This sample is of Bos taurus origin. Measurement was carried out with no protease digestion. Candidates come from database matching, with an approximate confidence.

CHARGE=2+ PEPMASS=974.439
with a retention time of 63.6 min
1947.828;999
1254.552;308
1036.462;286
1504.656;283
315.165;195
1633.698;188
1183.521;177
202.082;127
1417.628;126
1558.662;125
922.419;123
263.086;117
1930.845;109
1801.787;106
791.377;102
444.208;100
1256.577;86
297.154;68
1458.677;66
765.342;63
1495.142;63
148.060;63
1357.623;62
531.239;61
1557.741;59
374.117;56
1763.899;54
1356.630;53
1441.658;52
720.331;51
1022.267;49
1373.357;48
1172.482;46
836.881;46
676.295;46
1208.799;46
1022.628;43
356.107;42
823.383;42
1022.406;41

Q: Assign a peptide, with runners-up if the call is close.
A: NSLESYAFNMKATVEDE (prob. 0.99)

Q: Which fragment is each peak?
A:
148.060  y1
202.082  b2
263.086  y2
297.154  b3-H2O
315.165  b3
374.117  y3-H2O
444.208  b4
531.239  b5
676.295  b6-H2O
720.331  b13-H2O 2+
765.342  b7
791.377  y7
922.419  y8
1036.462  y9
1183.521  y10
1254.552  y11
1356.630  b12
1357.623  b12 M+1
1417.628  y12
1504.656  y13
1633.698  y14

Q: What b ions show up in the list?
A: b2, b3, b4, b5, b7 and b12.